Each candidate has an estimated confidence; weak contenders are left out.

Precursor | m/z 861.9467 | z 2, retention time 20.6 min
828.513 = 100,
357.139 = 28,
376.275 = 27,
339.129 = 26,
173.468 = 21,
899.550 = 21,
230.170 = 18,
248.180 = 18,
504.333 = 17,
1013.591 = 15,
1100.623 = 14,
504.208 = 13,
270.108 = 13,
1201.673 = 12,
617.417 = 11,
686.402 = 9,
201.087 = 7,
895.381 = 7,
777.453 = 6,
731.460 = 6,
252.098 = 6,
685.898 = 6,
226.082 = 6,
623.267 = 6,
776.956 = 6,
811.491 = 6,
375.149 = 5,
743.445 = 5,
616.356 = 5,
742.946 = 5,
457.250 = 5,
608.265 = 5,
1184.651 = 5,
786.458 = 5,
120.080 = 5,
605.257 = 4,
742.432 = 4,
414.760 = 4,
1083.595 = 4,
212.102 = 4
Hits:
1. (ac)-ASSSFTSNAPNLQK(tmt)	very high
Mods: acetylation on the N-terminus and a TMT 6/10/11-plex tag on K14; Molecular formula: C71[13C]4H120N19[15N]O26; Mass error: +0.1 ppm; Backbone bonds with an ion: 11 of 13; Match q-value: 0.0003; Organism: Chaetomium thermophilum; Neutral mass: 1721.879 Da; Order not fixed by the main ion series: A1-S2
Peak annotations: 828.513 -> y5; 357.139 -> b4-H2O; 376.275 -> y1; 899.550 -> y6; 230.170 -> whole tag; 504.333 -> y2; 1013.591 -> y7; 1100.623 -> y8; 504.208 -> b5-H2O; 270.108 -> b3-H2O; 1201.673 -> y9; 617.417 -> y3; 201.087 -> b2; 895.381 -> b9; 731.460 -> y4; 623.267 -> b6; 811.491 -> y5-NH3; 375.149 -> b4; 1184.651 -> y9-NH3; 120.080 -> immonium F; 605.257 -> b6-H2O; 1083.595 -> y8-NH3; 212.102 -> internal PN

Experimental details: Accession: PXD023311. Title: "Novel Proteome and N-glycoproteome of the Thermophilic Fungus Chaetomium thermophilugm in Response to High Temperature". The biological source of the sample is Thermochaetoides thermophila. Conditions of this sample: strain: CGMCC 3.17990; material: mycelium; medium: CCM medium; time: 3 days growth; temperature: 30, 50 and 55 °C mixed in one TMT set; fraction: 4. Protein cleavage by trypsin. Peptides were fragmented with HCD and the spectra were recorded on Q Exactive Plus.